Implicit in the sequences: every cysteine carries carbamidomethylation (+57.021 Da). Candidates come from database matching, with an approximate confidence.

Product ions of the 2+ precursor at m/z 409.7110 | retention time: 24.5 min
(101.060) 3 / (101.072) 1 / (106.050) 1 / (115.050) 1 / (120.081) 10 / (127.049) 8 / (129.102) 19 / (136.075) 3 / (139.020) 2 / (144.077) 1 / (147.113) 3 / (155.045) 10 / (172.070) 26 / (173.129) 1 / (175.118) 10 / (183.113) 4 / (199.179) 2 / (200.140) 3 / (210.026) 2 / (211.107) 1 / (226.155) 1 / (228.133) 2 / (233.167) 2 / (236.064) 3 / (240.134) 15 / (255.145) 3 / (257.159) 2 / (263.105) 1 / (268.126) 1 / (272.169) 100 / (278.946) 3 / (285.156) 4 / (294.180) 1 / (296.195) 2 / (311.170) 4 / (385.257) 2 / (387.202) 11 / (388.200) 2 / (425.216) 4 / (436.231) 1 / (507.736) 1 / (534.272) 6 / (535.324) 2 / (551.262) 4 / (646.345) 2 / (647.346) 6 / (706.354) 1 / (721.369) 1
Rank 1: GNLFDPR (prob. 0.99)
Mods: none
Chemical formula: C36H55N11O11
Theoretical neutral mass: 817.4083 Da
Precursor error: -1.0 ppm
Backbone bonds with an ion: 5 of 6
Source protein: Uncharacterized protein YukJ (yukJ, C0SPB1)
Residues: 94-100
Protein's organism: Bacillus subtilis
Measured neutral mass: 817.407 Da
Order not shown by the fragments: G1-N2
Fragment matches: y1 (175.12), y2 (272.17), y3 (387.20), y4 (534.27), y5 (647.35), b2 (172.07), b3 (285.16), y2-17 (255.15), b2-17 (155.05), b3-17 (268.13), a2 (144.08), a3 (257.16), int. NL-28 (200.14), int. NL (228.13), immonium F (120.08)

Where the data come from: The material is from Bacillus subtilis. The sample: strain: NCIB3610. The proteins underwent trypsin digestion. Instrument = Q Exactive.